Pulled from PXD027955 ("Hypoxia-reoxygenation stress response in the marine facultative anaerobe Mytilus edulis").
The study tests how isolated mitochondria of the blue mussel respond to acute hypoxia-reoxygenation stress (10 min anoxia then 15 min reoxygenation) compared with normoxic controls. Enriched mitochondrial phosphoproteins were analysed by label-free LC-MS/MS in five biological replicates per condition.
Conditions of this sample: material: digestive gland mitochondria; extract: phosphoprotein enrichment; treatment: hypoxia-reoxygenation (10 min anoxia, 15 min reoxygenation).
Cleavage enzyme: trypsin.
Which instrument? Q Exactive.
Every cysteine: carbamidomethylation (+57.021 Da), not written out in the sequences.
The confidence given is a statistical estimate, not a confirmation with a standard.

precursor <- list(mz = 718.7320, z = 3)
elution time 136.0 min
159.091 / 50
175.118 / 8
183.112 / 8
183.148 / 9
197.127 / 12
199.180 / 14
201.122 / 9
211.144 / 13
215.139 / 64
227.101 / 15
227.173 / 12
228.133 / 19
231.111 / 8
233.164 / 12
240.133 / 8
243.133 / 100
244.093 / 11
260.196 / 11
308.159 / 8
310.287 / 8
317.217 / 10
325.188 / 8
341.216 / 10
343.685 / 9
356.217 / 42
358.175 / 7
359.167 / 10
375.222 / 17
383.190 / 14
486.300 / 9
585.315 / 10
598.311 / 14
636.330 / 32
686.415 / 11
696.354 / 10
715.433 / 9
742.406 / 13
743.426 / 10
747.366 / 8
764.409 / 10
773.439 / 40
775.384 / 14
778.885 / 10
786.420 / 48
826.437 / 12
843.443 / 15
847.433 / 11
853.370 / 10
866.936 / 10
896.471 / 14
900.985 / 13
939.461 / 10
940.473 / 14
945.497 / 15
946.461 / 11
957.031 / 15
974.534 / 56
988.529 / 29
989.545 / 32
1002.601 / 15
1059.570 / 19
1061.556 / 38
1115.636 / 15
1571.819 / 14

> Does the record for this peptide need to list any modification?
No.

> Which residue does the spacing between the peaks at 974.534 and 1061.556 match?
Observed difference: 87.022. Matching residue: serine (S). Residue mass: 87.032.

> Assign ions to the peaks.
{"b2": 243.133, "a2": 215.139, "y8": 974.534, "y14²⁺": 786.420, "b3": 356.217, "y9": 1061.556, "y5": 636.330, "y3": 375.222, "y15²⁺": 843.443, "internal PLGD": 383.190, "y14": 1571.819, "internal LLN": 341.216, "internal LNP": 325.188, "y6-NH3": 747.366}

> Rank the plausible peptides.
IELLNPLGDKSPIQNFLDK
Match confidence: 99%

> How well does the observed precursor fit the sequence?
Calc. m/z 718.7317, error +0.4 ppm.

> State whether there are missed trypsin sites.
The chain stayed uncut after K10, which makes 1.

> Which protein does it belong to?
Methylmalonyl-CoA epimerase, mitochondrial (MEDL_51473, A0A8S3TZP0), residues 88 to 106.

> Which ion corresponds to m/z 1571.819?
Ion: y14. m/z: 1571.819. Corresponds to the last 14 residues (PLGDKSPIQNFLDK), charge 1+.